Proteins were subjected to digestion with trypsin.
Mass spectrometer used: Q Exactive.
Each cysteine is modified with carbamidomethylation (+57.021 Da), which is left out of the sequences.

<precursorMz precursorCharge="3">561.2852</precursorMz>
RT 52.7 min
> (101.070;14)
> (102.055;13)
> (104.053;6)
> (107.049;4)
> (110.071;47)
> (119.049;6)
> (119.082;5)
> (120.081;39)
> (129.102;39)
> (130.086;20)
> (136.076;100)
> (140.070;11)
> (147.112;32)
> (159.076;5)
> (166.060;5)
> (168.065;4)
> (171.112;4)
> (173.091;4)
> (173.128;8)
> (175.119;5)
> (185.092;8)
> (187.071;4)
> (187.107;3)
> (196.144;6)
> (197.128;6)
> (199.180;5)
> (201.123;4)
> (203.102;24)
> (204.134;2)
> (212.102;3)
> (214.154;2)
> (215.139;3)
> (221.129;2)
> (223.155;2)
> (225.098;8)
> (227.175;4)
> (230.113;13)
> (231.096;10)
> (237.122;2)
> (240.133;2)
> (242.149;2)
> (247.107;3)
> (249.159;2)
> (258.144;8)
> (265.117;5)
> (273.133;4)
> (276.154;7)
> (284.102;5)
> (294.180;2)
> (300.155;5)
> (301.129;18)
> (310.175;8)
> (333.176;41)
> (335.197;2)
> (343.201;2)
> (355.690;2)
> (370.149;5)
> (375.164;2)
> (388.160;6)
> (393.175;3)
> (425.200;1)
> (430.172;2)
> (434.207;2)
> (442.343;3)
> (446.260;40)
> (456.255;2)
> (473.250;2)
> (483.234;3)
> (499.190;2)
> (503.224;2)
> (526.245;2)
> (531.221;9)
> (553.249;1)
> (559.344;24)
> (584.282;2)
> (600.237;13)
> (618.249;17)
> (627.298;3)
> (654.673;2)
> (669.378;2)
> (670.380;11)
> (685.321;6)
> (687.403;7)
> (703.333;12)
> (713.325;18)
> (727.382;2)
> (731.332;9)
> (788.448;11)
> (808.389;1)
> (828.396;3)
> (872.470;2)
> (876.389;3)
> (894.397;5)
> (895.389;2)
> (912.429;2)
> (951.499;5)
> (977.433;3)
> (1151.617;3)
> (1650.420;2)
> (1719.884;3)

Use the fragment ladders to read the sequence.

The precursor has m/z 561.2852 and charge 3+, which gives a neutral mass of 1680.834 Da.

y ions read from the C-terminal end; the starting point is water plus a proton (19.018):
y1 147.112: +128.094 = K
y2 276.154: +129.042 = E
y3 333.176: +57.022 = G
y4 446.260: +113.084 = L/I
y5 559.344: +113.084 = L/I
y6 687.403: +128.059 = Q
y7 788.448: +101.045 = T
y(n) 1151.617: +363.169 = an unread stretch
Subtracting the last y ion from MH+: 530.22 = an unread stretch

The b ladder begins at 1.007 (a proton) and is read from the N-terminus:
b2 231.096: +230.089 = a mass that would fit E + T
b4 531.221: +300.125 = a mass that would fit H + Y, or N + W
b5 618.249: +87.028 = S
b6 731.332: +113.083 = L/I
b7 894.397: +163.065 = Y

Putting the steps together: [gap 230.089][gap 300.125]SLYTQLLGEK. This is not a full sequence. Any L could be I.

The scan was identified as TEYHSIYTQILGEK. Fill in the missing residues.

230.089: TE, 230.090 by calculation
300.125: YH, 300.122 by calculation
Whole peptide: calculated 1680.836 Da, measured 1680.834.

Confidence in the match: confident
Peak annotations: 101.070 -> immonium Q; 102.055 -> immonium E; 110.071 -> immonium H; 129.102 -> y(1)-H2O; 130.086 -> y(1)-NH3; 136.076 -> immonium Y; 147.112 -> y(1); 159.076 -> internal GE-CO; 171.112 -> internal LG; 173.128 -> internal SI-CO; 187.071 -> internal GE; 199.180 -> internal IL-CO; 201.123 -> internal SI; 203.102 -> a(2); 212.102 -> internal TQ-H2O; 214.154 -> internal QI-CO; 225.098 -> internal HS; 227.175 -> internal IL; 230.113 -> internal TQ; 231.096 -> b(2); 237.122 -> internal YT-CO; 242.149 -> internal QI; 247.107 -> internal YT-H2O; 258.144 -> y(2)-H2O; 265.117 -> internal YT; 273.133 -> internal YH-CO; 276.154 -> y(2); 300.155 -> internal LGE; 301.129 -> internal YH; 333.176 -> y(3); 335.197 -> y(6)-H2O++; 370.149 -> internal YHS-H2O; 375.164 -> internal YTQ-H2O; 388.160 -> internal YHS; 393.175 -> internal YTQ; 430.172 -> internal EYH; 446.260 -> y(4); 503.224 -> a(4); 531.221 -> b(4); 553.249 -> b(9)-H2O++; 559.344 -> y(5); 600.237 -> b(5)-H2O; 618.249 -> b(5); 670.380 -> y(6)-NH3; 687.403 -> y(6); 713.325 -> b(6)-H2O; 731.332 -> b(6); 788.448 -> y(7); 876.389 -> b(7)-H2O; 894.397 -> b(7); 977.433 -> b(8)-H2O; 1151.617 -> y(10)